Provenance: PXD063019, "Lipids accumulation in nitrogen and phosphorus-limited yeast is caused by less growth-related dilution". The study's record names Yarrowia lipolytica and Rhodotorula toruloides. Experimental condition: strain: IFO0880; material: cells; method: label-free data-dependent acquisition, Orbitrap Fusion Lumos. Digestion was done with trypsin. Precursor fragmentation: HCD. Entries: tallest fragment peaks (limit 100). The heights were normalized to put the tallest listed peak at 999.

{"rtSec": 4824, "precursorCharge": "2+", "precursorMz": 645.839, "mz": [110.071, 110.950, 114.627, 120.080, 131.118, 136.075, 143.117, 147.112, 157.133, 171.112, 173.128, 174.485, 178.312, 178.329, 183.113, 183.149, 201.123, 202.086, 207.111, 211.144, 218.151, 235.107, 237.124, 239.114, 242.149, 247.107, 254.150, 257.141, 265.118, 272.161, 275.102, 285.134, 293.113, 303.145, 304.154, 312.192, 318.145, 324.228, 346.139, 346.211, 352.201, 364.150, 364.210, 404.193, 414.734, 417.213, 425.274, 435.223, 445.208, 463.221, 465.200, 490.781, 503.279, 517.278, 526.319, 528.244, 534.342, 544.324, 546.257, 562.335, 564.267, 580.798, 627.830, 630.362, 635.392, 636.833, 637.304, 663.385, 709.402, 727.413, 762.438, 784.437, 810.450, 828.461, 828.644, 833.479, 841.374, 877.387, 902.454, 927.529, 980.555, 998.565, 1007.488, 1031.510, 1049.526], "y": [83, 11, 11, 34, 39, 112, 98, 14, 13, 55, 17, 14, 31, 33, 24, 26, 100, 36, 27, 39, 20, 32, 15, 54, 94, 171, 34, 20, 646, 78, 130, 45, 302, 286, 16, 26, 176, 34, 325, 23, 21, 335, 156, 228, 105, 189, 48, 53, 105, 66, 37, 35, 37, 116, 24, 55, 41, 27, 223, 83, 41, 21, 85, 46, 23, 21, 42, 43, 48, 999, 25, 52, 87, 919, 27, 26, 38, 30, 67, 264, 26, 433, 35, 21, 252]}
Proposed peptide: EYAVTPILTHF (low, 50%); or EYAVTPLLTHF (low, 50%)
These differ only by I and L, which have the same mass.
Neutral mass: 1289.663 Da
Annotation, taking the likeliest candidate:
- y6, 727.413
- y7, 828.461
- a2, 265.118
- y9, 998.565
- b3, 364.150
- b3-H2O, 346.139
- b2, 293.113
- y2, 303.145
- y8, 927.529
- y3, 404.193
- b5-H2O, 546.257
- y6(2+), 364.210
- b2-H2O, 275.102
- y4, 517.278
- Imm-Y, 136.075
- y7(2+), 414.734
- b4-H2O, 445.208
- internal VT, 201.123
- internal AV-CO, 143.117
- y7-H2O, 810.450
- Imm-H, 110.071
- internal PILTH, 562.335
- internal AVT, 272.161
- b4, 463.221
- internal AV, 171.112
- internal TH, 239.114
- a4, 435.223
- y6-H2O, 709.402
- internal TPIL, 425.274
- y5, 630.362
- y2-H2O, 285.134
- b5, 564.267
- internal PI, 211.144
- y9-H2O(2+), 490.781
- Imm-F, 120.080
- internal AVT-H2O, 254.150
- internal PIL, 324.228
- internal YA, 235.107
- internal YA-CO, 207.111
- y9-H2O, 980.555
- internal PI-CO, 183.149
- internal TPI, 312.192
- internal VT-H2O, 183.113
- p-H2O(2+), 636.833
- internal LTH, 352.201
- internal VT-CO, 173.128